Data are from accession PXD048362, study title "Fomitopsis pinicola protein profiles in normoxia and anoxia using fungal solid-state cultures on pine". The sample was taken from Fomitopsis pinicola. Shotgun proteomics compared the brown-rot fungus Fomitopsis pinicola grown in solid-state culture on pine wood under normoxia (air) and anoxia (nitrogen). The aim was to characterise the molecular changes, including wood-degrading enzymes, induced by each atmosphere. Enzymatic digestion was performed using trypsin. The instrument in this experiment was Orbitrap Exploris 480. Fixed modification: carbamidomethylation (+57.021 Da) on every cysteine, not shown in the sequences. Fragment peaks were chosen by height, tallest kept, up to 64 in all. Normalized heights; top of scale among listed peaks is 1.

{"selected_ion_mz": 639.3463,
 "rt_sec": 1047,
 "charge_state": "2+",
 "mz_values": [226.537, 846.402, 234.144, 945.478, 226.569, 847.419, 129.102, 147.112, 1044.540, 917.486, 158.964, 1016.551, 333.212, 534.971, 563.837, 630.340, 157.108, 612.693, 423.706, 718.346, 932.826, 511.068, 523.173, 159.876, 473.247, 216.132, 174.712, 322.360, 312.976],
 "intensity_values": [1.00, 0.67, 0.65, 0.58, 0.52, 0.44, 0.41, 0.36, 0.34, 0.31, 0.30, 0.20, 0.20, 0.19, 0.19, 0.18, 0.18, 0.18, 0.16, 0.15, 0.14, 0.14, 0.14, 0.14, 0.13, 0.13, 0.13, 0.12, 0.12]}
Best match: RPYTAEQVVSK (99%)
Intensity explained: 53% | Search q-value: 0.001 | Protein: Isocitrate lyase (FOMPIDRAFT_1024615, S8E0X9) | Neutral mass: 1276.678 Da
Identified fragments:
mz,ion
129.102,y1-H2O
147.112,y1
216.132,y2-H2O
234.144,y2
333.212,y3
423.706,b7++
473.247,b8++
630.340,prec-H2O++
718.346,b6
846.402,b7
917.486,a8
945.478,b8
1016.551,a9
1044.540,b9